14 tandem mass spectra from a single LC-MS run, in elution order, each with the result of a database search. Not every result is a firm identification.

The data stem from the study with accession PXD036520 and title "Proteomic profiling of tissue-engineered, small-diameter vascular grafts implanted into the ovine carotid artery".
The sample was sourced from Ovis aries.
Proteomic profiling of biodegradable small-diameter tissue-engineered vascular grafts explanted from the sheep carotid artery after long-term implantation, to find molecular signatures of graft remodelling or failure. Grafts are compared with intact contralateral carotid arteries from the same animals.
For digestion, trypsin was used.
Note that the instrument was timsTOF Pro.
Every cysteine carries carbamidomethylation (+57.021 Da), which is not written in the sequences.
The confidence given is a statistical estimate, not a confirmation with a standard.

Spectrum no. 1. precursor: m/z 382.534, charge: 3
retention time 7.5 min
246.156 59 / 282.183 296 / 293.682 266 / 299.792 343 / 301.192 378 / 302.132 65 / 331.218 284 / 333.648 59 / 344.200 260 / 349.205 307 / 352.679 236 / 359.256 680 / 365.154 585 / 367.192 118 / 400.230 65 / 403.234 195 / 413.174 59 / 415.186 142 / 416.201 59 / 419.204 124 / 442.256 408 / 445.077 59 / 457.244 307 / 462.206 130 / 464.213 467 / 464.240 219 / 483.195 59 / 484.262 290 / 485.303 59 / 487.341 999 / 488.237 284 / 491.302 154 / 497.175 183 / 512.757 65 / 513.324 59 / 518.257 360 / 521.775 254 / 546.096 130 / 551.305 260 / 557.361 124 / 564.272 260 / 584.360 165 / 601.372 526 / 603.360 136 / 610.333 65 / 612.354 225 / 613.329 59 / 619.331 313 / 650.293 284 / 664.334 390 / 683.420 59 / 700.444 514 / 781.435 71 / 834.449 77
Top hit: SQDDVNKIAR
ID confidence: 0.90
Elemental formula: C46H80N16O18
Monoisotopic mass: 1144.5836 Da
Intensity explained: 24%
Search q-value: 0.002
Measured neutral mass: 1144.580 Da
Assigned peaks:
246.16 → y2
301.19 → y5^2+
457.24 → y8-17^2+
487.34 → y4
584.36 → y5-17
601.37 → y5
683.42 → y6-17
700.44 → y6

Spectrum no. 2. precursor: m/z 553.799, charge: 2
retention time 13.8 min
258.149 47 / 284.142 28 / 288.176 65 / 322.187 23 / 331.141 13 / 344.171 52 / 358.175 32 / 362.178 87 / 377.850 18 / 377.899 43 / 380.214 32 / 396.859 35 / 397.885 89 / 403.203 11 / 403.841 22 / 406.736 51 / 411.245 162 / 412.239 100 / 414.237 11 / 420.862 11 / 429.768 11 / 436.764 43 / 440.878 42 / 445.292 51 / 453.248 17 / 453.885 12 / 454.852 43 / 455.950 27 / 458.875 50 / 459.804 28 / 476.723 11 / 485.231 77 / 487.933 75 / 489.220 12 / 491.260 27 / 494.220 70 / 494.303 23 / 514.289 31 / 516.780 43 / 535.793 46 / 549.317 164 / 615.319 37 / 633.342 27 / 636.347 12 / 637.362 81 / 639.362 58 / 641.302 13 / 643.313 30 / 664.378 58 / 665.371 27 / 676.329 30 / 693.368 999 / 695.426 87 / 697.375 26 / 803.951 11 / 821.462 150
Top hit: GDLKGSGIGFR
ID confidence: 0.99
Elemental formula: C48H79N15O15
Monoisotopic mass: 1105.5880 Da
Intensity explained: 43%
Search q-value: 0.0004
Measured neutral mass: 1105.583 Da
Assigned peaks:
322.19 → y2
362.18 → y3-17
414.24 → b4
453.25 → b5-18
516.78 → y10-17^2+
549.32 → y5
636.35 → y6
693.37 → y7
821.46 → y8

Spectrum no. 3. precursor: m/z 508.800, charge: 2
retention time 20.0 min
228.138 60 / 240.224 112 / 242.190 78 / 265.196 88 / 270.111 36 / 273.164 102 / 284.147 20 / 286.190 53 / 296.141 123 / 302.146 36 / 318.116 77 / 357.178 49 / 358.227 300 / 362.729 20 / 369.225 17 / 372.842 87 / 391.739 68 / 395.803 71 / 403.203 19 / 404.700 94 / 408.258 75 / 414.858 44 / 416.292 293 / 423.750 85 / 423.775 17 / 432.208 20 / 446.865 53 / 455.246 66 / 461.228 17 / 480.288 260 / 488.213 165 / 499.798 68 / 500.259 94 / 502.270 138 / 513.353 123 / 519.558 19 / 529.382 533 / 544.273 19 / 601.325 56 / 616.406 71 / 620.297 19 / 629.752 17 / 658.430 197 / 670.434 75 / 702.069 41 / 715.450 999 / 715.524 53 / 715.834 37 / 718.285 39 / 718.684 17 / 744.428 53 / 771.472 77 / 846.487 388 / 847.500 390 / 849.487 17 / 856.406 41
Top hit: GLMGEIIKR
ID confidence: 0.99
Elemental formula: C44H81N13O12S
Monoisotopic mass: 1015.5848 Da
Intensity explained: 56%
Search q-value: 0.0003
Measured neutral mass: 1015.585 Da
Assigned peaks:
265.20 → y4^2+
284.15 → b3-18
286.19 → y2-17
358.23 → y6^2+
416.29 → y3
423.75 → y7^2+
480.29 → y8^2+
488.21 → b5
499.80 → precursor-18^2+
529.38 → y4
658.43 → y5
715.45 → y6
846.49 → y7

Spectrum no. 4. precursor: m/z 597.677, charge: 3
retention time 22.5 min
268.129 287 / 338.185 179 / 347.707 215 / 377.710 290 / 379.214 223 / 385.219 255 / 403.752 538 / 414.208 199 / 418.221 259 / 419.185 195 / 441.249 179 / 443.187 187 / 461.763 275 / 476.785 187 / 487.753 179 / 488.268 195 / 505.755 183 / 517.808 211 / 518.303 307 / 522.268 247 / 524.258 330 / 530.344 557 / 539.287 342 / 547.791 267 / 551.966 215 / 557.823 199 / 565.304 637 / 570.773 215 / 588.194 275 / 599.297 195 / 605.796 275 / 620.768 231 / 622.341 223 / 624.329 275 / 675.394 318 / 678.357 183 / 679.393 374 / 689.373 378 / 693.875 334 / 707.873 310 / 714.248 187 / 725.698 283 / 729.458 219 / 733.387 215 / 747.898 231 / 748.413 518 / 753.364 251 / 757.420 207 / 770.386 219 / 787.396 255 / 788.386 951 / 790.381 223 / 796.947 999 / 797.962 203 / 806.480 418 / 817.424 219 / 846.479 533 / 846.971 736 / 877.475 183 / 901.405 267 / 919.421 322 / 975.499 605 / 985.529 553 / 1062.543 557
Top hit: VVVSRSEIDLYNIRK
ID confidence: 0.90
Elemental formula: C79H135N23O24
Monoisotopic mass: 1790.0050 Da
Intensity explained: 22%
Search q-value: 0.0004
Measured neutral mass: 1790.009 Da
Assigned peaks:
379.21 → b7^2+
403.75 → y6^2+
517.81 → y8^2+
530.34 → y4
622.34 → b11-18^2+
757.42 → b7
796.95 → y13^2+
806.48 → y6
846.48 → y14^2+
985.53 → b9

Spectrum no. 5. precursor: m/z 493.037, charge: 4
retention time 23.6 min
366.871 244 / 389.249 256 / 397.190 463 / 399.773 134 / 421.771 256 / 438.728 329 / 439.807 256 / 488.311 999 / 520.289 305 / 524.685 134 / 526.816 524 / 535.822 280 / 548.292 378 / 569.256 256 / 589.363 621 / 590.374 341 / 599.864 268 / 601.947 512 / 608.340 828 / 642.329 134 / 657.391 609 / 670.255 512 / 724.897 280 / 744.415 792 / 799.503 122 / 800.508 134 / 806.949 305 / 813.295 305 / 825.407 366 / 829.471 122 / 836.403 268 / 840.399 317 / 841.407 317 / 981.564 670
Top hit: LSINTQNKRDPLTITVR
ID confidence: 0.90
Elemental formula: C84H149N27O27
Monoisotopic mass: 1968.1116 Da
Intensity explained: 22%
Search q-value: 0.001
Measured neutral mass: 1968.119 Da
Assigned peaks:
488.31 → y4
526.82 → y9-18^2+
535.82 → y9^2+
589.36 → y5
599.86 → y10^2+
799.50 → y7

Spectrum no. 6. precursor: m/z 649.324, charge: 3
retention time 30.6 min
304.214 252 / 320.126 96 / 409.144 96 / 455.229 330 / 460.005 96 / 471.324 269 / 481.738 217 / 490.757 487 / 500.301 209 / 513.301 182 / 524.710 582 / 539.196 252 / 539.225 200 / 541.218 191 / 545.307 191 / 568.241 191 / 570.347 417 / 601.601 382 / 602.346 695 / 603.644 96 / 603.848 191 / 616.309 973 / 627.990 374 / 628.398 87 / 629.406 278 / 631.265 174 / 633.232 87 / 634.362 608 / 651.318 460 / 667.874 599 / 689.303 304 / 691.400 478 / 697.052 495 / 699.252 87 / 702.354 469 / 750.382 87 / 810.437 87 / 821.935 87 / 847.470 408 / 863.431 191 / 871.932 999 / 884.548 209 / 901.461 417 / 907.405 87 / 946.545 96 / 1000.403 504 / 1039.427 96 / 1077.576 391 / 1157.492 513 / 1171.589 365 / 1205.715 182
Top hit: GFDEYMKEVGVGM(ox)ALRK
ID confidence: 0.90
Elemental formula: C85H136N22O26S2
Monoisotopic mass: 1944.9438 Da
Intensity explained: 27%
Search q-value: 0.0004
Measured neutral mass: 1944.950 Da
Assigned peaks:
320.13 → b3
570.35 → y11-64^2+
602.35 → y11^2+
627.99 → precursor-64^3+
634.36 → y5
667.87 → y12^2+
691.40 → y6
847.47 → y8
946.55 → y9
1000.40 → b8

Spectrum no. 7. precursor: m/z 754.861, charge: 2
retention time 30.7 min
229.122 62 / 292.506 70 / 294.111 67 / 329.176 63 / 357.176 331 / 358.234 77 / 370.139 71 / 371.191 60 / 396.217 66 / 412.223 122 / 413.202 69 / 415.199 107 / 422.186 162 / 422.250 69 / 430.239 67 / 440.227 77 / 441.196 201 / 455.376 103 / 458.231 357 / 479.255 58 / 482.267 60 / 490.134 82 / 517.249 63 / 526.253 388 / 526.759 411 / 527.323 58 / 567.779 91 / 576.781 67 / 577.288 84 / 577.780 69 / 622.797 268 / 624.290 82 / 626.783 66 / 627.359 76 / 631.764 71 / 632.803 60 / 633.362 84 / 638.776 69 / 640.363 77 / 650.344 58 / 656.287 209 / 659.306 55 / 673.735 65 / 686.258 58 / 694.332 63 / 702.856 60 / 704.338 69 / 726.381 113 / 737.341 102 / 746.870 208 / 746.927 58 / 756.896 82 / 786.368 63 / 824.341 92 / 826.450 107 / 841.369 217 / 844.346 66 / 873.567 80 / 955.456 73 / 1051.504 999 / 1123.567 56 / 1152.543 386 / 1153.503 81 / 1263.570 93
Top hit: DLQTPLGQSFSCR
ID confidence: 0.99
Elemental formula: C63H101N19O22S
Monoisotopic mass: 1507.7089 Da
Intensity explained: 54%
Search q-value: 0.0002
Measured neutral mass: 1507.707 Da
Assigned peaks:
229.12 → b2
329.18 → a3
357.18 → b3
422.19 → y3
441.20 → b4-17
458.23 → b4
517.25 → y9-18^2+
526.25 → y9^2+
526.76 → y9^2+ isotope
567.78 → y10-18^2+
576.78 → y10^2+
577.29 → y10^2+ isotope
650.34 → b6-18
656.29 → y5
824.34 → y7-17
841.37 → y7
1051.50 → y9
1152.54 → y10
1263.57 → y11-17

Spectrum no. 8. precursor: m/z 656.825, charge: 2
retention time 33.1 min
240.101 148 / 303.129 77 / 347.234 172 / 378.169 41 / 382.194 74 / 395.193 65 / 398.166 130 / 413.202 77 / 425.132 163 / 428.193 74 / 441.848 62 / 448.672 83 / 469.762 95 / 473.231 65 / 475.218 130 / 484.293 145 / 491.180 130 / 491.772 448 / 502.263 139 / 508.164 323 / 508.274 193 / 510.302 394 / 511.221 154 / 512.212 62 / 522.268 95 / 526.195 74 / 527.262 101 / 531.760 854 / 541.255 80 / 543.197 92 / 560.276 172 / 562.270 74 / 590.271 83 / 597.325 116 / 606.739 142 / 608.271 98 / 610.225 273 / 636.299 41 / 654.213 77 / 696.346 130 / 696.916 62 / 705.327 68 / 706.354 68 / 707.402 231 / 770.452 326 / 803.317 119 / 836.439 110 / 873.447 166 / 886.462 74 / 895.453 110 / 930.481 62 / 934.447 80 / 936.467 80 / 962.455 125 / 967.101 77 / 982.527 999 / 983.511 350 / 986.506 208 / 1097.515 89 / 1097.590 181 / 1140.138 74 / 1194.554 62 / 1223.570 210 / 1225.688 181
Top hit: TDNPDIFYSLK
ID confidence: 0.90
Elemental formula: C60H89N13O20
Monoisotopic mass: 1311.6347 Da
Intensity explained: 26%
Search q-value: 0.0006
Measured neutral mass: 1311.635 Da
Assigned peaks:
303.13 → a3
347.23 → y3
491.77 → y8^2+
510.30 → y4
543.20 → b5
770.45 → y6
982.53 → y8
1194.55 → y10-17

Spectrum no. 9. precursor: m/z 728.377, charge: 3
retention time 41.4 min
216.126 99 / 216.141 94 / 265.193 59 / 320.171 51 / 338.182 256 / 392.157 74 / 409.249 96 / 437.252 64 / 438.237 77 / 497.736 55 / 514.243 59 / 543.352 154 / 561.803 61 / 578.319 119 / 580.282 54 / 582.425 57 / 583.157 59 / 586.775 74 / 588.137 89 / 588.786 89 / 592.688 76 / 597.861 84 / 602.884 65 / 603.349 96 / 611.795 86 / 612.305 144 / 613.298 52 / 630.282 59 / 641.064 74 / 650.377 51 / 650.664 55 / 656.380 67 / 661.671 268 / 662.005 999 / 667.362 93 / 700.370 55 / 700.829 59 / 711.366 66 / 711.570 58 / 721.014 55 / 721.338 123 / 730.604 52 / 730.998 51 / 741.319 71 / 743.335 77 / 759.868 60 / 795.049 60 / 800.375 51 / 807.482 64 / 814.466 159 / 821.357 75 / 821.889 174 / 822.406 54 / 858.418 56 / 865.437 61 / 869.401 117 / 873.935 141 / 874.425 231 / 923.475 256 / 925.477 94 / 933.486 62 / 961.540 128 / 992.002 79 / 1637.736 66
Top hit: SLHVLDTFDGHFDGVPVISK
ID confidence: 0.90
Elemental formula: C100H151N25O30
Monoisotopic mass: 2182.1059 Da
Intensity explained: 29%
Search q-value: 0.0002
Measured neutral mass: 2182.109 Da
Assigned peaks:
320.17 → b3-18
338.18 → b3
437.25 → b4
543.35 → y5
578.32 → y11^2+
611.80 → b11^2+
661.67 → y18^3+
814.47 → y8
865.44 → y16-17^2+
869.40 → b16^2+
873.94 → y16^2+
923.48 → y17^2+
961.54 → y9
992.00 → y18^2+

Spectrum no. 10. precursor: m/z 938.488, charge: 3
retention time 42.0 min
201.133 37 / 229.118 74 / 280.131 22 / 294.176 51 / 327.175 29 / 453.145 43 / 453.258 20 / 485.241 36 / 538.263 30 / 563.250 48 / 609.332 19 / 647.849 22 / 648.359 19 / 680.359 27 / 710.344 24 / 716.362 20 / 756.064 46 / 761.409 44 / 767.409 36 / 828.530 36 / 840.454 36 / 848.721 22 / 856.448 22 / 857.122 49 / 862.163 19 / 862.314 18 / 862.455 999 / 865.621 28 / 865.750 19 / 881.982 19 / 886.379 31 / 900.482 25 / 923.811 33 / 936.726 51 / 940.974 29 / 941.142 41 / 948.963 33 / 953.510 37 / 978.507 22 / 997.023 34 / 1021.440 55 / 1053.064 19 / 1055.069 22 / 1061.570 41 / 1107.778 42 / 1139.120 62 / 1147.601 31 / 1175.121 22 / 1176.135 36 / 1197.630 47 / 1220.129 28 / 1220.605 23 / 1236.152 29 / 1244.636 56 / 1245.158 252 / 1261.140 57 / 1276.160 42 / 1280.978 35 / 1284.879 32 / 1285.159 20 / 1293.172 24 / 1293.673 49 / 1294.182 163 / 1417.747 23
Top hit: DLPPDTALLDLQNNKITEIKDGDFK
ID confidence: 0.90
Elemental formula: C124H201N31O43
Monoisotopic mass: 2812.4495 Da
Intensity explained: 42%
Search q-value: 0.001
Measured neutral mass: 2812.442 Da
Assigned peaks:
229.12 → b2
294.18 → y2
563.25 → y5-18
710.34 → b7
761.41 → y13^2+
862.46 → y23^3+
881.98 → y15^2+
1053.06 → b19^2+
1147.60 → y10-18
1236.15 → y22-17^2+
1244.64 → y22^2+
1293.17 → y23^2+
1293.67 → y23^2+ isotope

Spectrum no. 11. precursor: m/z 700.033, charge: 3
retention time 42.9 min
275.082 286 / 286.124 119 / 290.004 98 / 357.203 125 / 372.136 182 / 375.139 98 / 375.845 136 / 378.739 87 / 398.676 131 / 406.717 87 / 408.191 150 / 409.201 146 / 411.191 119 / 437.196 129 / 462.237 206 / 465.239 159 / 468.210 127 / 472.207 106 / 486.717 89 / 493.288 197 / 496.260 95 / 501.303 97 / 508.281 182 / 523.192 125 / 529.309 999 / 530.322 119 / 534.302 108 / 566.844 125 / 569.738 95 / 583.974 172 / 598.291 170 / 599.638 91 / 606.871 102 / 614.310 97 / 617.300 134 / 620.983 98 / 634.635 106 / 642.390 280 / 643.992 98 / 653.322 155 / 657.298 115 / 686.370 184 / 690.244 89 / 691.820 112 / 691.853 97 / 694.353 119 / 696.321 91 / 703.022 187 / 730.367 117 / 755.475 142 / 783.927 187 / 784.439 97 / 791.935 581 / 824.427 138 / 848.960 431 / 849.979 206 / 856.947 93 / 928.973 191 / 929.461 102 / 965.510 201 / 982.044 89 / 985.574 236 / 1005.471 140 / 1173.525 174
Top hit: GLACNPNCLITELLPEKR
ID confidence: 0.90
Elemental formula: C89H152N26O28S2
Monoisotopic mass: 2097.0711 Da
Intensity explained: 32%
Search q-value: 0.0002
Measured neutral mass: 2097.077 Da
Assigned peaks:
372.14 → internal-CNP
493.29 → y8^2+
529.31 → y4
642.39 → y5
694.35 → precursor-17^3+
755.48 → y6
791.94 → y13^2+
848.96 → y14^2+
928.97 → y15^2+
985.57 → y8

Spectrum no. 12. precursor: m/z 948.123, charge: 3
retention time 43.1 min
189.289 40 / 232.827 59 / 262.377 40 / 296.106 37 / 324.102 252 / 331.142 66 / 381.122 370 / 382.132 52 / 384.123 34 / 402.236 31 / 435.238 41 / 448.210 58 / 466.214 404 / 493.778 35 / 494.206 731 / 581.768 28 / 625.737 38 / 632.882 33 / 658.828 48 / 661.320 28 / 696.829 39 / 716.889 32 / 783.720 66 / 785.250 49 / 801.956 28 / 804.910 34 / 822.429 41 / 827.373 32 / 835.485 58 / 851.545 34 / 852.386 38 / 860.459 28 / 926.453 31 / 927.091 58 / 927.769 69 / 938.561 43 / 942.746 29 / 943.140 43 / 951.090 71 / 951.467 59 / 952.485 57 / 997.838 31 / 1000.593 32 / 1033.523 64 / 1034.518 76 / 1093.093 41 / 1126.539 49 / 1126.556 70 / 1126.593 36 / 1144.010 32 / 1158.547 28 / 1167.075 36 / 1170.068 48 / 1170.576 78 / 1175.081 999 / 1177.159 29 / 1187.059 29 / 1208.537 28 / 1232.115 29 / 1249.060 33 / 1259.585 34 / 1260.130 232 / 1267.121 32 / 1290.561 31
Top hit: YCGIPGEYWLGNDKISQLTNMGPTK
ID confidence: 0.90
Elemental formula: C126H192N32O39S2
Monoisotopic mass: 2841.3466 Da
Intensity explained: 60%
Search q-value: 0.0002
Measured neutral mass: 2841.347 Da
Assigned peaks:
296.11 → a2
324.10 → b2
331.14 → internal-CGI
381.12 → b3
402.24 → y4
466.21 → a4
494.21 → b4
827.37 → b14^2+
1033.52 → y18^2+
1126.56 → y20^2+
1175.08 → y21^2+
1260.13 → y23^2+

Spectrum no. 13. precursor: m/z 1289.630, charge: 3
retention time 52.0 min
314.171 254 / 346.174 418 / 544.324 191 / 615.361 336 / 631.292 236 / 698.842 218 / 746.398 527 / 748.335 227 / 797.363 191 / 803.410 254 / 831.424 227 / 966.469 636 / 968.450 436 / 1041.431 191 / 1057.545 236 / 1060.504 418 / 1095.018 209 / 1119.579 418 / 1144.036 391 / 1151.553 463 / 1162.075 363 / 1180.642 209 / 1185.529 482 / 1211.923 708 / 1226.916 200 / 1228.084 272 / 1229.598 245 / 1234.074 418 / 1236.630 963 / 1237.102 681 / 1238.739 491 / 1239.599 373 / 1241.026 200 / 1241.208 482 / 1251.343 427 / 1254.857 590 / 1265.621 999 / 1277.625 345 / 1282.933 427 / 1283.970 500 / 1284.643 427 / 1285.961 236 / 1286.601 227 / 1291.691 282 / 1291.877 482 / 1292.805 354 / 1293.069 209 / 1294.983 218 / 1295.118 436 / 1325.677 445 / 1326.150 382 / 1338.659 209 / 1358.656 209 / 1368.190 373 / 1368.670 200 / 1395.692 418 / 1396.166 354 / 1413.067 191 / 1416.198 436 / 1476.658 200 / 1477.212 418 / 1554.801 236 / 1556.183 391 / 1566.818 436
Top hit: KMWGWLWTEAGAQSELENALGIGGFGYPAMAAINAR
ID confidence: 0.60
Measured neutral mass: 3865.868 Da
Assigned peaks:
544.32 → y5
615.36 → y6
746.40 → y7
831.42 → y17-17^2+
1095.02 → b19^2+
1151.55 → b20^2+
1283.97 → precursor-17^3+
1338.66 → y13
1358.66 → b25-17^2+
1395.69 → y14
1477.21 → b27^2+

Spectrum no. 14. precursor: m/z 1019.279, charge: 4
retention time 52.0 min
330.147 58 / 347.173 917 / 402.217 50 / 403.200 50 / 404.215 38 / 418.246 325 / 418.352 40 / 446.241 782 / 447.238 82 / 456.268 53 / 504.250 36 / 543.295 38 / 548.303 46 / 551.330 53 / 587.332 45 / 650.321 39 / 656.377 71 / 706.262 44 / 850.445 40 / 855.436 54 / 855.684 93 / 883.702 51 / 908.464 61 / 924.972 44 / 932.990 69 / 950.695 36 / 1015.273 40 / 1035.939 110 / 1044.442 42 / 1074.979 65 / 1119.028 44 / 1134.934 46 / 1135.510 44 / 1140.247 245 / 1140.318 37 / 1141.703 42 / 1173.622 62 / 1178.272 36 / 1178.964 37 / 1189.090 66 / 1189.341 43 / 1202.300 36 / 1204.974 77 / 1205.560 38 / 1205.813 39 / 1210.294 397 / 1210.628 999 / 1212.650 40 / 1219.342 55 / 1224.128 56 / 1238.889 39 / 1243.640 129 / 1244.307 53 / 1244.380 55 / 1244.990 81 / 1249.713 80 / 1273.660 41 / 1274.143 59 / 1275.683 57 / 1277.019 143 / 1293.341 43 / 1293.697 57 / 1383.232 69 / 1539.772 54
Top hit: AQFVPLPGSVSVEFAVAATDCIAKEVVDPTKCNLLAEK
ID confidence: 0.60
Measured neutral mass: 4073.087 Da
Assigned peaks:
330.15 → b3-17
347.17 → b3
418.25 → a4
446.24 → b4
543.30 → b5
656.38 → b6
1140.25 → y32^3+
1173.62 → y10
1210.29 → y34^3+
1210.63 → y34^3+ isotope
1293.70 → b13-18
1539.77 → y28^2+